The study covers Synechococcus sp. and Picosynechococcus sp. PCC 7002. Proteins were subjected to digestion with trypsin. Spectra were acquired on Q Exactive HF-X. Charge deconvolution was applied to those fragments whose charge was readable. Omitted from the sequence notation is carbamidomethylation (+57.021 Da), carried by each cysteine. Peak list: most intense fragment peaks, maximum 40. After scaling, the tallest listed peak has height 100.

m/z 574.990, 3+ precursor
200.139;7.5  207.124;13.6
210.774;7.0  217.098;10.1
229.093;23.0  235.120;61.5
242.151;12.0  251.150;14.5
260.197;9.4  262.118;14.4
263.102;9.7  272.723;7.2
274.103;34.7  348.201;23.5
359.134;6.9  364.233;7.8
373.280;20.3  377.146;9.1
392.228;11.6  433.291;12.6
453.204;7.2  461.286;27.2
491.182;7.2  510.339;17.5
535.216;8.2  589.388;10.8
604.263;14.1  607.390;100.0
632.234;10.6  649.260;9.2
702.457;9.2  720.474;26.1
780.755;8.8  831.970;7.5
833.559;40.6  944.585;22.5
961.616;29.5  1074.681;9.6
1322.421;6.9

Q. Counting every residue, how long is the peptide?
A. Residue count: 15.

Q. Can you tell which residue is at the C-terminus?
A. Lysine, written K.

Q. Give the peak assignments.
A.
y5+ 607.39
PH internal 235.12
y7+ 833.56
b3+ 274.10
y8+ 961.62
ILPH internal 461.29
y6+ 720.47
LPH internal 348.20
NN internal 229.09
y8-NH3+ 944.59
y3+ 373.28
y4+ 510.34
HL internal 251.15
FN internal 262.12
PH-CO internal 207.12
LQ internal 242.15
b6-NH3+ 632.23
DF internal 263.10
y2+ 260.20
b6+ 649.26
DFN internal 377.15
b5+ 535.22
HLL internal 364.23

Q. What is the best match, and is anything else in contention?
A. SADFNNLQILPHLLK
Certainty: high
Also possible: n/a

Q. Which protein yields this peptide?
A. NAD(P)H-quinone oxidoreductase subunit H (ndhH, Q8KX37, Picosynechococcus sp.), residues 357 to 371.

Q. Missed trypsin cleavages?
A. None were missed.